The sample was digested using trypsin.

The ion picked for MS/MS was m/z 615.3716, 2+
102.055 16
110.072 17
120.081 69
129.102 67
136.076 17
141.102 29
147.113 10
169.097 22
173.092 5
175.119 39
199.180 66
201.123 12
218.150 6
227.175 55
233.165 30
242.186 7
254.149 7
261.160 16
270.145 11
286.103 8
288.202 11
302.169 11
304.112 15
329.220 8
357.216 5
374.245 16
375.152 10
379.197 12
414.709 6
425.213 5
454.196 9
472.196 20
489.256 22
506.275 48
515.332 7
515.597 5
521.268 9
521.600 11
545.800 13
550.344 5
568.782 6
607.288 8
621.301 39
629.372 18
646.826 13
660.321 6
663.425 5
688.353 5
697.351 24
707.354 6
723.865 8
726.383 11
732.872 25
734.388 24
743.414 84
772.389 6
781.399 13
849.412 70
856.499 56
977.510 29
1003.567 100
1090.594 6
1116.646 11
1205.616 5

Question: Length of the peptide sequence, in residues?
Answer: It contains 10 residues.

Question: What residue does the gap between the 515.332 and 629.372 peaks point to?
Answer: For a gap of 114.040, the match is asparagine (N), with residue mass 114.043.

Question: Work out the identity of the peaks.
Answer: 175.119 y1 +R | 288.202 y2 +L | 515.332 y4 +NL | 629.372 y5 +N | 743.414 y6 +N | 856.499 y7 +L | 1003.567 y8 +F | 1116.646 y9 +L | 227.175 b2 +LL | 374.245 b3 +F | 726.383 y6-NH3 | 199.180 a2 | 233.165 internal LF-CO | 261.160 internal LF | 120.081 immonium F

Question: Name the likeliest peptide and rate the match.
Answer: {"LLFLNNNLLR": "confident, 99%"}